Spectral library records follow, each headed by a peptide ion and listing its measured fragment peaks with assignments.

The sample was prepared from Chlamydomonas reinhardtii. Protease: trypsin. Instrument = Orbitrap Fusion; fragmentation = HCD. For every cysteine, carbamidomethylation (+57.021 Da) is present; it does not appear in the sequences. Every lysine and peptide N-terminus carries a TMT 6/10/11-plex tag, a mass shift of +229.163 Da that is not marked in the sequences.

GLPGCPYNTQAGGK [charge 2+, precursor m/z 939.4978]
```
104.387  14
104.442  12
107.966  15
173.475  97
230.171  48 <cleaved tag>
287.191  32 <b1>
315.112  14 <internal PGC>
372.280  58 <a2>
385.718  11
400.275  93 <b2>
433.296  11 <y2>
490.318  38 <y3>
559.693  11
561.357  26 <y4>
612.226  11
665.966  11
686.381  24 <a5>
689.418  13 <y5>
714.377  50 <b5>
739.869  31 <y12++>
790.464  20 <y6>
796.400  15 <y13++>
884.610  12
890.429  18
890.918  11
904.496  18 <y7>
917.483  15
930.487  29 <parent-H2O++>
930.987  38 <parent-NH3++>
1088.539  14 <b8>
1121.691  11
1144.843  11
1164.623  83 <y9>
1324.635  14 <y10>
1478.726  100 <y12>
1702.358  11
1720.869  33
1723.846  12
1757.338  12
1808.390  12
```
Probability: 99%

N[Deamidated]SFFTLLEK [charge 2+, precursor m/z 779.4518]
```
134.852  5
173.474  28
230.171  34 <cleaved tag>
248.183  18
273.213  9
344.197  5
345.197  100 <b1>
371.155  6
376.276  40 <y1>
432.229  5 <b2>
475.350  5
505.320  14 <y2>
579.297  6 <b3>
603.400  6
618.401  15 <y3>
674.445  5
695.460  6
700.913  5
726.374  7 <b4>
731.483  8 <y4>
739.889  16
757.441  10
770.441  10 <parent-H2O++>
770.945  12 <parent-NH3++>
827.415  10 <b5>
832.528  20 <y5>
940.495  12 <b6>
979.599  7 <y6>
1053.576  12 <b7>
1126.656  5 <y7>
1131.523  6
1154.622  5 <a8>
1182.619  13 <b8>
1200.640  5
1213.709  82 <y8>
1328.722  12
1329.748  9
1382.758  8
1383.715  5
1400.759  52
```
Probability: 99%

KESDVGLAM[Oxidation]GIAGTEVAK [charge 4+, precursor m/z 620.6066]
```
143.117  6
173.468  7
230.171  13 <cleaved tag>
301.208  6
364.218  6
376.276  43 <y1>
400.279  7
447.313  56 <y2>
469.263  10
488.274  6
489.364  10
495.303  13
537.816  12 <b6++>
546.382  38 <y3>
580.356  10
594.356  35 <b7++>
595.346  7
599.663  6
629.874  54 <b8++>
671.398  6
675.430  15 <y4>
699.907  17
703.393  33 <b9++>
731.904  100 <b10++>
749.468  6
765.323  6
774.447  16
776.476  7 <y5>
784.550  6
788.448  20 <b11++>
815.475  13
823.962  15 <b12++>
833.495  19 <y6>
841.576  14
886.520  11 <y7-H2O>
904.529  17 <y7>
940.641  10
1083.711  11
1085.727  7
1086.727  11
```
Probability: 95%

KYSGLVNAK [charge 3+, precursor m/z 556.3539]
```
230.171  12 <cleaved tag>
294.218  3 <b1++>
312.156  8
361.750  3
375.751  4 <b2++>
376.278  10 <y1>
383.229  6
411.224  8
419.264  5 <b3++>
433.304  3
447.315  9 <y2>
447.776  10 <b4++>
448.269  3
490.322  18
504.323  29 <b5++>
510.298  3
539.857  6
550.350  6 <parent-H2O+++>
550.682  18 <parent-NH3+++>
553.855  19 <b6++>
561.356  27 <y3>
603.404  15
610.876  14 <b7++>
646.396  5 <b8++>
655.402  3
660.426  13 <y4>
702.473  9
719.447  9
747.959  6
748.462  6
755.464  24
756.470  44
756.970  100
773.511  3 <y5>
830.533  5 <y6>
917.564  4 <y7>
1007.631  6 <b5>
1080.630  3 <y8>
1106.698  3 <b6>
1358.813  5
```
Probability: 99%

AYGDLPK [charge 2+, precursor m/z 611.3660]
```
152.835  2
173.150  3
173.474  2
176.161  2
186.153  2
230.171  36 <cleaved tag>
273.213  11 <a1>
301.208  27 <b1>
316.199  3
319.210  2
336.119  2 <internal YGD>
356.071  2
376.276  14 <y1>
436.276  6 <a2>
464.272  13 <b2>
472.327  3
473.329  62 <y2>
521.296  5 <b3>
539.306  3
564.340  3
568.403  3 <y3-H2O>
585.409  2
586.414  58 <y3>
602.364  10 <parent-H2O++>
635.320  4
636.320  100 <b4>
701.445  5 <y4>
721.408  4 <a5>
748.399  2
749.406  38 <b5>
758.462  17 <y5>
846.462  2 <b6>
864.467  5
921.527  25 <y6>
992.563  16
1046.582  4
1049.590  3
1063.595  4
1064.599  59
1067.610  60
```
Probability: 99%